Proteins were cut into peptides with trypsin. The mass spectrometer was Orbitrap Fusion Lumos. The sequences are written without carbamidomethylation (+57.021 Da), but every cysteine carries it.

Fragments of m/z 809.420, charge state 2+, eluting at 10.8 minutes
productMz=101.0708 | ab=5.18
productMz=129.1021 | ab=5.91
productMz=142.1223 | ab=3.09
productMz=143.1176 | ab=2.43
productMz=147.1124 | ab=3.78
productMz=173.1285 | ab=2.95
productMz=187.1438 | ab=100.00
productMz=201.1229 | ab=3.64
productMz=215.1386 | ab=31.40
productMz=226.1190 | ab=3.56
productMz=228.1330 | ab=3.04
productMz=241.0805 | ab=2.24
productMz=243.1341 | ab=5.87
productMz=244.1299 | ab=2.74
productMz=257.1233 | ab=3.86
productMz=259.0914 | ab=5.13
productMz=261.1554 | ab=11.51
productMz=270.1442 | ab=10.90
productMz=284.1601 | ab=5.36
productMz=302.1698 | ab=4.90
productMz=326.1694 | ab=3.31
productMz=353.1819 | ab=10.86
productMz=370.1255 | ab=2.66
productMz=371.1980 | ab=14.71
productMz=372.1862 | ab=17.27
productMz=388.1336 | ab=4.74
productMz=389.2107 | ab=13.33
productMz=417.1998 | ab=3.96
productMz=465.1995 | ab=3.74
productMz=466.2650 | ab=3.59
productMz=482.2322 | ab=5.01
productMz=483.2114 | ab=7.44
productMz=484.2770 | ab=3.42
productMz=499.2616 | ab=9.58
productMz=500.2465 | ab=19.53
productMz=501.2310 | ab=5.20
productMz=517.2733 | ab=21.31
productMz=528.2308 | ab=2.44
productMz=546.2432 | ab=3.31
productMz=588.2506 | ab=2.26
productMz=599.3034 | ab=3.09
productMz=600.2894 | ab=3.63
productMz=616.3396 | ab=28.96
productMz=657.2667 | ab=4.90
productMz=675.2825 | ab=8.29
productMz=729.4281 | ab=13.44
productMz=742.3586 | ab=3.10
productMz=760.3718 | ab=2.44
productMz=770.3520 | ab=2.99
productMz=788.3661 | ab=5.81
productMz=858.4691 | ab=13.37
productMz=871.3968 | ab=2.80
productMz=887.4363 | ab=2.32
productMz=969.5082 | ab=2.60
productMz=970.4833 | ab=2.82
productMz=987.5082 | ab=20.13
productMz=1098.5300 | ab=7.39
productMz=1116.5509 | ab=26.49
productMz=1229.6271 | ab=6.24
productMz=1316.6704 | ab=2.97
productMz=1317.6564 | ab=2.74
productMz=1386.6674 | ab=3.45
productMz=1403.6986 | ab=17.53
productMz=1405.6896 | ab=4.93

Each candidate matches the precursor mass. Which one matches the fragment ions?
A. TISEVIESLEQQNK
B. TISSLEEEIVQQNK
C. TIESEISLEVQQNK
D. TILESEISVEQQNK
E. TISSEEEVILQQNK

B = TISSLEEEIVQQNK. b and y ion matches: 9 for A, 14 for B, 10 for C, 7 for D and 9 for E.

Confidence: 99%
Fragment ions: Q immonium = 101.07, y1-H2O = 129.10, y1 = 147.11, internal IS-CO = 173.13, a2 = 187.14, internal IS = 201.12, b2 = 215.14, internal VQ = 228.13, internal EE-H2O = 241.08, internal LE = 243.13, y2-NH3 = 244.13, internal QQ = 257.12, internal EE = 259.09, y2 = 261.16, b3-H2O = 284.16, b3 = 302.17, internal EEE-H2O = 370.13, y3-NH3 = 372.19, internal EEE = 388.13, internal SSLE = 417.20, b5-H2O = 484.28, y4-H2O = 499.26, y4-NH3 = 500.25, y4 = 517.27, y5 = 616.34, y6 = 729.43, b7-H2O = 742.36, b7 = 760.37, y7 = 858.47, b8-H2O = 871.40, y8-H2O = 969.51, y8-NH3 = 970.48, y8 = 987.51, y9-H2O = 1098.53, y9 = 1116.55, b11 = 1229.63, y11 = 1316.67, y12-NH3 = 1386.67, y12 = 1403.70